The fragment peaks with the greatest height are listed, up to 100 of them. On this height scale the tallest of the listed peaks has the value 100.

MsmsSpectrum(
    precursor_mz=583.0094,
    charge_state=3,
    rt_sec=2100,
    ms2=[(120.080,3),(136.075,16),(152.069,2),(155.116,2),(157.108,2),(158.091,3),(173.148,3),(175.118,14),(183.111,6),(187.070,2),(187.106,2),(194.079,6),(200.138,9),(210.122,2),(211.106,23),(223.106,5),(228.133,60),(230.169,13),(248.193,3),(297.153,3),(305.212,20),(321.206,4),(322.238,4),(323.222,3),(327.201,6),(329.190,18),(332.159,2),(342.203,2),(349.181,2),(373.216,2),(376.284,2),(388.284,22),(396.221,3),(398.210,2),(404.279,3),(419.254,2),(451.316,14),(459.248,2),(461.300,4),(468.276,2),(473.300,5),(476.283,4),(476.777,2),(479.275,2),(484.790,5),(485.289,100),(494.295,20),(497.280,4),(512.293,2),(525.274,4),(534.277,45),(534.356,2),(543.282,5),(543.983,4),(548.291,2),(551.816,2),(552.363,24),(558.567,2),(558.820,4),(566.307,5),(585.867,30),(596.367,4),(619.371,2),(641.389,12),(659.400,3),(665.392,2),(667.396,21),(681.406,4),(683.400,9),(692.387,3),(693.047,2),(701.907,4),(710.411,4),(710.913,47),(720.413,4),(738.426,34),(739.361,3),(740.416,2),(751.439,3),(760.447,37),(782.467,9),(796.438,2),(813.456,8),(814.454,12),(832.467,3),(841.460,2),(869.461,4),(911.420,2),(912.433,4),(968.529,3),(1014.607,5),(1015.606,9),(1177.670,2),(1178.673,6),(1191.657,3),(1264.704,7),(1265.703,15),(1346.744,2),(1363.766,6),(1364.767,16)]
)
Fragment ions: y1 451.32, y2 552.36, y3 681.41, y4 738.43, y5++ 585.87, y6++ 667.40, y7++ 710.91, y8++ 760.45, b2 228.13, b3 327.20, y2-H2O 534.36, y4-H2O 720.41, y7-H2O++ 701.91, y8-H2O++ 751.44, b2-H2O 210.12, b2-NH3 211.11, b4-H2O 396.22, a2 200.14, K(tmtpro)GE internal 619.37, SYK(tmtpro)-H2O internal 665.39, SYK(tmtpro) internal 683.40, SYK(tmtpro)G internal 740.42, VSYK(tmtpro) internal 782.47, Y immonium 136.08, tag ion 305.21
First choice: VQVSYK(tmtpro)GETK(tmtpro)
ID confidence: near certain, 99%
Modifications: a TMTpro tag on K6 and a TMTpro tag on K10
Molecular formula: C66[13C]14H133N15[15N]4O23
Calculated monoisotopic mass: 1746.0173 Da
Cleavages seen: 8 of 9

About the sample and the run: Organisms in this study: Homo sapiens and Bos taurus. Proteolysis was carried out with trypsin. The fragmentation method was HCD, and the measurements were made on Orbitrap Ascend.